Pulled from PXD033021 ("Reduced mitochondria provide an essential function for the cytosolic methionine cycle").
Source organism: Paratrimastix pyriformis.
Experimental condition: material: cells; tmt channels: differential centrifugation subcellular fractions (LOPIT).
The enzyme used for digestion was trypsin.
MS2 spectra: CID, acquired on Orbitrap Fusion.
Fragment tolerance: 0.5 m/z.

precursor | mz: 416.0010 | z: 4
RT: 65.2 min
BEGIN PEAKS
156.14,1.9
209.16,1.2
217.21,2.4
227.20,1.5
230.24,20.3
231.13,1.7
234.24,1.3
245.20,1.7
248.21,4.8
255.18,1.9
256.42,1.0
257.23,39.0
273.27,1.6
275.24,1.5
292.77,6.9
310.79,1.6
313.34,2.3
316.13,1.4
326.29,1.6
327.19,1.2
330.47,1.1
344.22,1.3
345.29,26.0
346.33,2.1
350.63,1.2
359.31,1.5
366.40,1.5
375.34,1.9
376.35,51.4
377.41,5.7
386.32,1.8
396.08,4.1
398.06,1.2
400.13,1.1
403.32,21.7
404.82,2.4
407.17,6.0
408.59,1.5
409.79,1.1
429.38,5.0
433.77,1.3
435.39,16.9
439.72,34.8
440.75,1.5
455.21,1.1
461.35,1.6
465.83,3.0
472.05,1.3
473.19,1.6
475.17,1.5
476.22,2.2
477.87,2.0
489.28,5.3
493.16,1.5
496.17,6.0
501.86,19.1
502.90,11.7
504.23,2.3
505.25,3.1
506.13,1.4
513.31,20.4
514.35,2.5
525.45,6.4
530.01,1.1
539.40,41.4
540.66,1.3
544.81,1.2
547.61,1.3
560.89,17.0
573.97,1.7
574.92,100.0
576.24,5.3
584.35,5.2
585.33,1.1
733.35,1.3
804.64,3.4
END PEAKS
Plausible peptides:
1. [TMT6plex]-N[Deamidated]MK[TMT6plex]PFAHK[TMT6plex], 0.90
Modified residues: a TMT 6/10/11-plex tag on the N-terminus, deamidation on N1, a TMT 6/10/11-plex tag on K3 and a TMT 6/10/11-plex tag on K8 | Chemical formula: C68[13C]12H128N15[15N]3O17S | Calculated monoisotopic mass: 1659.9739 Da | Precursor error: +0.6 ppm | Share of listed intensity explained: 60% | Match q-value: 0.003 | Protein: Class I SAM-dependent methyltransferase (PAPYR_8574, A0ABQ8UD19) | Neutral mass: 1659.975 Da | Order taken from the database: K3-P4
Labelled peaks:
257.23	y2++
292.77	y3++
345.29	b1
376.35	y1
377.41	y1 isotope
439.72	y7+++
465.83	b4++
476.22	b2
513.31	y2
514.35	y2 isotope
539.40	b5++
574.92	b6++
584.35	y3
585.33	y3 isotope